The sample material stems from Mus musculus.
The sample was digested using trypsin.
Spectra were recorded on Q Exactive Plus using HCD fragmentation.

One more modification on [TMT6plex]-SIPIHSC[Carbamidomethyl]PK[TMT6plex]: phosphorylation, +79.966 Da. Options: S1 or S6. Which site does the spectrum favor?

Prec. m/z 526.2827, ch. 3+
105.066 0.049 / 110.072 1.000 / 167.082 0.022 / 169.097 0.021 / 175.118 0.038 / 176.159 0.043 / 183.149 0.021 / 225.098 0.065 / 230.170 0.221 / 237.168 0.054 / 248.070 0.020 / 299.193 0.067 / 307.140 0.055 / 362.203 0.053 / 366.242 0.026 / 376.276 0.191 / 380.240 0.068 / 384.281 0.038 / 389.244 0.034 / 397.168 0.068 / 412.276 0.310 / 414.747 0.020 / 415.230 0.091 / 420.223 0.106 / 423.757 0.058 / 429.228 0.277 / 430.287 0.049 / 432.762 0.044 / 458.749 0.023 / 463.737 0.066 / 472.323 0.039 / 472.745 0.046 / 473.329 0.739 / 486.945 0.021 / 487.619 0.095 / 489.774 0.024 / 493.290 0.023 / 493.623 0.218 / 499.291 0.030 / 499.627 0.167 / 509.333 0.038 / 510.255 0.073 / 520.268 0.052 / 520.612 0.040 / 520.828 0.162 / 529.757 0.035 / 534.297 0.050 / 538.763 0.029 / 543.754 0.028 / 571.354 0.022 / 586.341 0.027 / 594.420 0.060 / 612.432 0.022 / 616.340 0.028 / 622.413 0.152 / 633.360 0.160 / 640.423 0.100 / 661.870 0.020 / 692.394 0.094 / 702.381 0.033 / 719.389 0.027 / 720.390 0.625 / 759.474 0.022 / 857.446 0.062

The modified site is S1, giving [TMT6plex]-S[Phospho]IPIHSC[Carbamidomethyl]PK[TMT6plex]. Fits S1, not S6: b5++ at 429.228, b2 at 510.255 and b4 at 720.390.

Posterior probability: 99%
What each peak is:
376.276: y1
473.329: y2
237.168: y2++
633.360: y3
534.297: y7++
397.168: b1
510.255: b2
720.390: b4
857.446: b5
429.228: b5++
472.745: b6++
412.276: b2-H3PO4
509.333: b3-H3PO4
622.413: b4-H3PO4
702.381: b4-H2O
759.474: b5-H3PO4
380.240: b5-H3PO4++
420.223: b5-H2O++
423.757: b6-H3PO4++
463.737: b6-H2O++
543.754: b7-H2O++
692.394: a4
493.623: prec-H3PO4+++
520.612: prec-NH3+++
225.098: internal-HS
248.070: internal-SC[Carbamidomethyl]
110.072: immonium H
230.170: cleaved tag